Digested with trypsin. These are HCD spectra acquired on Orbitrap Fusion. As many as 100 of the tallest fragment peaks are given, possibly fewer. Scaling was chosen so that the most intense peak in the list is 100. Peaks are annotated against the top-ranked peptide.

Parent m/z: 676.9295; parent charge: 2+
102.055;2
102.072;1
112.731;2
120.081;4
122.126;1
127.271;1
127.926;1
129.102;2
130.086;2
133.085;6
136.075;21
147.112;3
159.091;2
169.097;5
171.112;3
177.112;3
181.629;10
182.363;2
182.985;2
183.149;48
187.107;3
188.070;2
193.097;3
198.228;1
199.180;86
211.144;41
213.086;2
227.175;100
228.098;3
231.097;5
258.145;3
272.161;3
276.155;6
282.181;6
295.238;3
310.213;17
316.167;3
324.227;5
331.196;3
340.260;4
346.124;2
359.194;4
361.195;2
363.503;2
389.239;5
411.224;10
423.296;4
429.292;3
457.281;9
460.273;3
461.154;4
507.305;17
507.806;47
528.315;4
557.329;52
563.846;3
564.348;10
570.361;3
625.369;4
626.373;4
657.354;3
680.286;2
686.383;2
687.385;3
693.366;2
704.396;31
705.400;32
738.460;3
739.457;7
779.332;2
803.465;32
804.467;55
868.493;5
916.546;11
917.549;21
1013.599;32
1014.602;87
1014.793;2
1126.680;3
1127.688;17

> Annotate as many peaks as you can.
102.055 is immonium E, 120.081 is immonium F, 129.102 is y1-H2O, 130.086 is y1-NH3, 147.112 is y1, 169.097 is internal PA, 183.149 is internal LP-CO, 199.180 is a2, 211.144 is internal LP, 227.175 is b2, 258.145 is y2-H2O, 276.155 is y2, 282.181 is internal PAL, 310.213 is internal PIV, 316.167 is internal FPA, 324.227 is internal ILP, 340.260 is b3, 389.239 is y3, 411.224 is internal PALE, 423.296 is internal LPIV, 457.281 is internal PIVF, 460.273 is y4, 507.305 is y9^2+, 557.329 is y5, 563.846 is y10^2+, 625.369 is internal PIVFPA, 686.383 is y6-H2O, 704.396 is y6, 803.465 is y7, 916.546 is y8, 1013.599 is y9, 1126.680 is y10

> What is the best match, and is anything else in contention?
- IILPIVFPALEK (high)

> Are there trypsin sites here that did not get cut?
Zero.

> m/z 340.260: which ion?
That peak, m/z 340.260, is b3: the first 3 residues (IIL), charge 1+.

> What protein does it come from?
Serine/threonine protein phosphatase 2A 55 kDa regulatory subunit B' delta isoform (B'DELTA, Q9ZQY6), residues 400 to 411; number of other genes with the same peptide: 2.